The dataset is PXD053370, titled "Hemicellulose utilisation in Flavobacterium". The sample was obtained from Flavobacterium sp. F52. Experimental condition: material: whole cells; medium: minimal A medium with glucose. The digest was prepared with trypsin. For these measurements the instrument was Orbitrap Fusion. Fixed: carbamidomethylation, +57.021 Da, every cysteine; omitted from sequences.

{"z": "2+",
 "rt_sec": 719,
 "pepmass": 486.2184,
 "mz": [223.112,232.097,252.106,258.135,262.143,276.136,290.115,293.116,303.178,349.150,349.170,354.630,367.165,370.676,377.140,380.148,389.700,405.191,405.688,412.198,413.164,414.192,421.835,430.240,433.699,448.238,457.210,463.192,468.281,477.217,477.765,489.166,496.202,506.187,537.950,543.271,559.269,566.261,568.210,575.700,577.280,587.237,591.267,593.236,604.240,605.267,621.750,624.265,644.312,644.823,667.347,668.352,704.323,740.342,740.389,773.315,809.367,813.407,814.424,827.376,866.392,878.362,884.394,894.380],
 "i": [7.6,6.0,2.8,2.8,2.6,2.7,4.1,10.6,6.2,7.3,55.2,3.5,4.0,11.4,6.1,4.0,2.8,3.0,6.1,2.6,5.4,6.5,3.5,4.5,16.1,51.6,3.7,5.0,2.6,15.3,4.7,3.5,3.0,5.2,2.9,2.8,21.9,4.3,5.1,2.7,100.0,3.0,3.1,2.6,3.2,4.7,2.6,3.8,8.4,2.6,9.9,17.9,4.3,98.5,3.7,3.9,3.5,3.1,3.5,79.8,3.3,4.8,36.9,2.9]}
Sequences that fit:
1. SGSYEVSDK | firm, 99%
Precursor mass error: -2.2 ppm
Bonds covered: 7 of 8
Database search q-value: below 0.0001
Ions assigned: 262.143 y2, 349.170 y3, 370.676 y6²⁺, 377.140 b4-H2O, 414.192 y7²⁺, 433.699 y8-H2O²⁺, 448.238 y4, 477.217 precursor-H2O²⁺, 506.187 b5-H2O, 559.269 y5-H2O, 577.280 y5, 740.342 y6, 809.367 y7-H2O, 827.376 y7, 866.392 y8-H2O, 884.394 y8